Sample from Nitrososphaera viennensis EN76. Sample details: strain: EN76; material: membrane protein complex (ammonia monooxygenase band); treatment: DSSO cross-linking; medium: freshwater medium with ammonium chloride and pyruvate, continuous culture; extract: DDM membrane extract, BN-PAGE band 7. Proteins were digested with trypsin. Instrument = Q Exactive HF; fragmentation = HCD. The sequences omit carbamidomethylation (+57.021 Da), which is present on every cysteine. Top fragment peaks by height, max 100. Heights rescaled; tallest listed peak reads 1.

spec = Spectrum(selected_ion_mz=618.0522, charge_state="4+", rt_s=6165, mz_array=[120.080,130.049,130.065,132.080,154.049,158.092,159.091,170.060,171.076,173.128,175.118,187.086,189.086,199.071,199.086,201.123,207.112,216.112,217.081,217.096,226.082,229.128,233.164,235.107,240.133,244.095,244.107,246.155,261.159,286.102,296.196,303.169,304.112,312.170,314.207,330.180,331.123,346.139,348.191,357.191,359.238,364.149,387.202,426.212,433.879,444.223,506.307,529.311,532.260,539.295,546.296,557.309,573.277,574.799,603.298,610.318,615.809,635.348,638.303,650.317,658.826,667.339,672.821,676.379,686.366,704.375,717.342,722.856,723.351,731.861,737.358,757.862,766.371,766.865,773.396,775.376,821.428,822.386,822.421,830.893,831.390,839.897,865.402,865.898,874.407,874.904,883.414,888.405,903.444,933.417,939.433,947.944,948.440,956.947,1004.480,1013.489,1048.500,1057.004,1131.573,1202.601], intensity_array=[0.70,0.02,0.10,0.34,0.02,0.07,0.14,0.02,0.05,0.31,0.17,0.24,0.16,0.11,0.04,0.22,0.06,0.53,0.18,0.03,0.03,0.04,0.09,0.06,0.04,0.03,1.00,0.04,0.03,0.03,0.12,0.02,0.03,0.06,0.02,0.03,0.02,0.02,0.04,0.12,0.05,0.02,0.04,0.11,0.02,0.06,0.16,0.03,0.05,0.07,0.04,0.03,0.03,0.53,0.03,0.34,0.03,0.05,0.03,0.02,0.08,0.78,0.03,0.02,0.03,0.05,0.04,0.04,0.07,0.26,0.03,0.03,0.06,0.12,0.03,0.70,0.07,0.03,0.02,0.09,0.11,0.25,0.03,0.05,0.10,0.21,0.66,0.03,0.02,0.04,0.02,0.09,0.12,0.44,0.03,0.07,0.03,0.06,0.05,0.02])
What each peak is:
175.118 → y1 +R
246.155 → y2 +A
359.238 → y3 +L
506.307 → y4 +F
635.348 → y5 +E
821.428 → y6 +W
574.799 → y9^2 +GNR
610.318 → y10^2 +A
667.339 → y11^2 +N
731.861 → y12^2 +E
775.376 → y13^2 +S
839.897 → y14^2 +E
883.414 → y15^2 +S
956.947 → y16^2 +F
638.303 → y16^3
1013.489 → y17^2 +L
1057.004 → y18^2 +S
244.107 → b2 +GW
357.191 → b3 +L
444.223 → b4 +S
557.309 → b5 +L
704.375 → b6 +F
158.092 → y1-NH3
229.128 → y2-NH3
1131.573 → y9-NH3
1202.601 → y10-NH3
658.826 → y11-NH3^2
722.856 → y12-H2O^2
723.351 → y12-NH3^2
766.371 → y13-H2O^2
766.865 → y13-NH3^2
830.893 → y14-H2O^2
831.390 → y14-NH3^2
874.407 → y15-H2O^2
874.904 → y15-NH3^2
947.944 → y16-H2O^2
948.440 → y16-NH3^2
1004.480 → y17-H2O^2
1048.500 → y18-NH3^2
426.212 → b4-H2O
539.295 → b5-H2O
686.366 → b6-H2O
773.396 → b7-H2O
216.112 → a2
529.311 → a5
676.379 → a6
173.128 → int. LS-CO
189.086 → int. SE-CO
199.071 → int. SE-H2O
201.123 → int. LS
207.112 → int. FS-CO
217.081 → int. SE
217.096 → int. FS-H2O
233.164 → int. LF-CO
235.107 → int. FS
261.159 → int. LF
286.102 → int. SES-H2O
296.196 → int. LSL-H2O
304.112 → int. SES
314.207 → int. LSL
330.180 → int. SLF-H2O
331.123 → int. SEN
346.139 → int. FSE-H2O
348.191 → int. SLF
364.149 → int. FSE
387.202 → int. WLS
120.080 → immonium F
159.091 → immonium W
Ranking:
1. GWLSLFSESENAGNRWEFLAR (secure)
Monoisotopic mass: 2468.1873 Da; Mass error: -3.1 ppm; Share of listed intensity explained: 87%; Bond coverage: 17 of 20; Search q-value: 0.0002; Taxon: Nitrososphaera viennensis; Order not shown by the fragments: G1-W2, G13-R15